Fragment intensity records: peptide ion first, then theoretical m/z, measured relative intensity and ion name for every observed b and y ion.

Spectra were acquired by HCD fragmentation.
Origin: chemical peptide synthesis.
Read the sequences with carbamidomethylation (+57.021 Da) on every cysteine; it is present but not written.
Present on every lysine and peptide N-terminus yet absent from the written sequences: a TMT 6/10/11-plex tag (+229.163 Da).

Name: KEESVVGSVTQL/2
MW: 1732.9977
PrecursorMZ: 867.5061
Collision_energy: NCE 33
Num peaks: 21
260.160 14 y2
361.208 18 y3
460.277 1 y4
565.845 44 b6²⁺
587.428 6 b1
594.355 30 b7²⁺
604.330 2 y6
637.871 100 b8²⁺
687.406 65 b9²⁺
703.398 4 y7
737.930 68 b10²⁺
801.959 45 b11²⁺
802.467 36 y8
845.513 8 b3
932.545 6 b4
1031.614 20 b5
1130.682 22 b6
1187.704 9 b7
1274.736 16 b8
1373.804 13 b9
1474.852 6 b10

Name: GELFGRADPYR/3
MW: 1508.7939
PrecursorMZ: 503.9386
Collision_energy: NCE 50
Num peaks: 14
175.119 96 y1
218.121 1 y3²⁺
287.192 22 b1
338.182 10 y2
416.234 100 b2
435.235 92 y3
445.258 9 b6²⁺
480.777 1 b7²⁺
529.318 39 b3
538.290 10 b8²⁺
550.262 1 y4
621.299 2 y5
676.387 10 b4
733.408 8 b5

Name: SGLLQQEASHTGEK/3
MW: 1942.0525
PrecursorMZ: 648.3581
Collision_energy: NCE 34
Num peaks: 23
317.202 3 b1
332.197 3 y4²⁺
374.224 6 b2
376.276 24 y1
400.727 37 y5²⁺
444.243 11 y6²⁺
479.761 12 y7²⁺
487.308 44 b3
505.318 10 y2
562.340 90 y3
600.392 49 b4
640.843 9 b10²⁺
663.387 100 y4
672.341 6 y10²⁺
691.367 9 b11²⁺
728.450 32 b5
784.399 4 b13²⁺
800.446 25 y5
856.509 11 b6
887.478 17 y6
985.552 16 b7
1056.589 12 b8
1143.621 18 b9

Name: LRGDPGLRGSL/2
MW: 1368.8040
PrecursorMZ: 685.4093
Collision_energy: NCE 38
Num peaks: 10
343.254 2 b1
432.257 1 y4
499.355 5 b2
514.286 1 y10²⁺
547.835 3 b8²⁺
556.377 1 b3
576.346 1 b9²⁺
619.862 2 b10²⁺
671.404 97 b4
699.415 100 y7

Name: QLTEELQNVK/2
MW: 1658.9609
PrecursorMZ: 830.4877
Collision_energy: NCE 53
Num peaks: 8
358.229 100 b1
376.276 17 y1
471.313 22 b2
475.344 4 y2
572.361 13 b3
589.387 2 y3
701.403 12 b4
830.446 7 b5